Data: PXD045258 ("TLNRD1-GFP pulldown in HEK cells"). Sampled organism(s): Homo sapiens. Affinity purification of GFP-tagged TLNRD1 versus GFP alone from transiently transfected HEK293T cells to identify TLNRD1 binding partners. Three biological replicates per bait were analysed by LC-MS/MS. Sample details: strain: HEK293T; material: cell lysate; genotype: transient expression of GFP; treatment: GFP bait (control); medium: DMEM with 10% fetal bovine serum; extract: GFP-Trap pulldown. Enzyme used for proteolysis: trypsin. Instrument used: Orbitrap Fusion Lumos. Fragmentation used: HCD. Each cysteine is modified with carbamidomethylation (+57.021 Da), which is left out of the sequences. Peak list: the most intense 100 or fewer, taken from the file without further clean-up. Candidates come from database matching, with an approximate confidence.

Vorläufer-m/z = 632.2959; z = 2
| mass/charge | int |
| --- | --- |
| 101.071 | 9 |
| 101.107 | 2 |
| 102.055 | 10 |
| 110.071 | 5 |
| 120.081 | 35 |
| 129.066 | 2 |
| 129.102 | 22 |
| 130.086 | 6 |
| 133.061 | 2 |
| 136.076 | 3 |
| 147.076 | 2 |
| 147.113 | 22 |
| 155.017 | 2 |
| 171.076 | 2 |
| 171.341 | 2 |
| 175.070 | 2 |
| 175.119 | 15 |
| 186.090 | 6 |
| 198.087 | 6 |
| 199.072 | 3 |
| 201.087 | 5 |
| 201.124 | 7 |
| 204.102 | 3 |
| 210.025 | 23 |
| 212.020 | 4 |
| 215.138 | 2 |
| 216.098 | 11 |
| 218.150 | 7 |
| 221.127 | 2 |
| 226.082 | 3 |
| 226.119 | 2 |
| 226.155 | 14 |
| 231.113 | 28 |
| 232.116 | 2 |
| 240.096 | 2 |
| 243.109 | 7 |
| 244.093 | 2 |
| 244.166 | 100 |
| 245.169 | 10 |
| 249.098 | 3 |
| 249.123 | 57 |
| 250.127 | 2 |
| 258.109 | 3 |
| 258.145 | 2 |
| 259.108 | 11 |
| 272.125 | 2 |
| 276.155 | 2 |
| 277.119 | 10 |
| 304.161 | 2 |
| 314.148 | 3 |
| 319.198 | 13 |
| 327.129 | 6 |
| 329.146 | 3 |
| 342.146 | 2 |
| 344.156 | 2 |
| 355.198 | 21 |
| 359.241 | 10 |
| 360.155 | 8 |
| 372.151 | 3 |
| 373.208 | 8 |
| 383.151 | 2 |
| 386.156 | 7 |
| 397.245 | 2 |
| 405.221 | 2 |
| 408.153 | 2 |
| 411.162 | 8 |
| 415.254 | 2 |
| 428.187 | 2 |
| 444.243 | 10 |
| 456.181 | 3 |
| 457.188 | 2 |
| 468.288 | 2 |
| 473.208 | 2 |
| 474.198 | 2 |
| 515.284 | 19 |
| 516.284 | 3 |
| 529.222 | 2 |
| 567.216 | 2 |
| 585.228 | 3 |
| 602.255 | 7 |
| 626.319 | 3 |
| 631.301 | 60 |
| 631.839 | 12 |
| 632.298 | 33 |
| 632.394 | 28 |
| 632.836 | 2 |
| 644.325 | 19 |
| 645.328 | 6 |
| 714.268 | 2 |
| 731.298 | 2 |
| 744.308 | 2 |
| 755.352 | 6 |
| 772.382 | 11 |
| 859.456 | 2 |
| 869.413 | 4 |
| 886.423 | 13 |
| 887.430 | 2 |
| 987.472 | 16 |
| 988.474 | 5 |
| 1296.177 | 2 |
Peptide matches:
#1 EFTNQEAAEPK | 99%
Calculated mass: 1262.5779 Da | Precursor error: -0.5 ppm | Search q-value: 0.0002 | Source protein: Leucine-rich repeat flightless-interacting protein 1 (LRRFIP1, Q32MZ4) | Protein positions: 475-485 | Protein's organism: Homo sapiens | Measured neutral mass: 1262.577 Da
Annotation: 244.166 y(2) | 249.123 a(2) | 120.081 immonium F | 632.298 precursor++ | 129.102 y(1)-H2O | 147.113 y(1) | 355.198 y(3)-H2O | 515.284 y(5) | 644.325 y(6) | 987.472 y(9) | 226.155 y(2)-H2O | 886.423 y(8) | 772.382 y(7) | 216.098 int. TN | 259.108 b(2)-H2O | 277.119 b(2) | 102.055 a(1) | 444.243 y(4) | 245.169 y(2) iso1 | 101.071 immonium Q | 360.155 b(3)-H2O | 373.208 y(3) | 602.255 b(5)-H2O | 243.109 int. NQ | 755.352 y(7)-NH3 | 645.328 y(6) iso1 | 130.086 y(1)-NH3 | 198.087 int. TN-H2O | 201.087 int. EA | 988.474 y(9) iso1 | 626.319 y(6)-H2O | 372.151 int. NQE | 516.284 y(5) iso1 | 329.146 int. QEA | 258.109 int. QE | 250.127 a(2) iso1 | 474.198 b(4)-H2O | 887.430 y(8) iso1 | 272.125 int. EAA | 240.096 int. QE-H2O | 731.298 b(6)-H2O | 101.107 immonium K | 258.145 y(5)++ | 344.156 int. TNQ